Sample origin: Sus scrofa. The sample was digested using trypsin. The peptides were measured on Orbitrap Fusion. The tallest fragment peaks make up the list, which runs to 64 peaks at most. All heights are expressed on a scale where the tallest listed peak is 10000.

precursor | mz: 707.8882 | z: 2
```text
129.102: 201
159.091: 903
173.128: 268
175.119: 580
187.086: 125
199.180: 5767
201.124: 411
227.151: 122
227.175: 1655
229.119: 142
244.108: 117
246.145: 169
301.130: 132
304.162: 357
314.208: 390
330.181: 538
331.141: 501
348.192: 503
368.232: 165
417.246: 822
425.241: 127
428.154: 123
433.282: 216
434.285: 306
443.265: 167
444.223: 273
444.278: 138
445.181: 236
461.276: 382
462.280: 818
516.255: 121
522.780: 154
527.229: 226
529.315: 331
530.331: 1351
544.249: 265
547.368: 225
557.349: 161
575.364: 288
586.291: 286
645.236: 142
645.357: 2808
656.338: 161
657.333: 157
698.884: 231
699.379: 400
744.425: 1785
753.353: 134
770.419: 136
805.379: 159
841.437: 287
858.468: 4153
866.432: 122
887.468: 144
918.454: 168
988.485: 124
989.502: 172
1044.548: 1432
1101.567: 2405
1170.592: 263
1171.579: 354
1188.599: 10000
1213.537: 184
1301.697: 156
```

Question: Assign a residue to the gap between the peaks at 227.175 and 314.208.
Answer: Delta = 87.033; match: serine (S) (residue mass 87.032).

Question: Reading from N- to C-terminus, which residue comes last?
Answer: Residue: arginine (R).

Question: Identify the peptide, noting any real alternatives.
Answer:
1) LISGWNVDILER, confident, 99%

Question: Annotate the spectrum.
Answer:
175.119: y(1)
304.162: y(2)
417.246: y(3)
530.331: y(4)
645.357: y(5)
744.425: y(6)
858.468: y(7)
1044.548: y(8)
522.780: y(8)^2
1101.567: y(9)
1188.599: y(10)
1301.697: y(11)
227.175: b(2)
314.208: b(3)
770.419: b(7)
841.437: y(7)-NH3
1170.592: y(10)-H2O
1171.579: y(10)-NH3
586.291: y(10)-NH3^2
199.180: a(2)
698.884: p-H2O^2
699.379: p-NH3^2
173.128: internal IS-CO
201.124: internal IS
229.119: internal DI
244.108: internal GW
301.130: internal WN
331.141: internal SGW
444.223: internal ISGW
445.181: internal SGWN
159.091: imm W

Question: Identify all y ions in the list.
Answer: y1, y2, y3, y4, y5, y6, y7, y8, y9, y10 and y11.

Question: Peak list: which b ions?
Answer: b2, b3 and b7.

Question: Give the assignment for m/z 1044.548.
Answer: m/z 1044.548 is y(8): the last 8 residues (WNVDILER), charge 1+.

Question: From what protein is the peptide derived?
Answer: Myomesin-3 (MYOM3, A0A4X1VZ22), residues 1168 to 1179.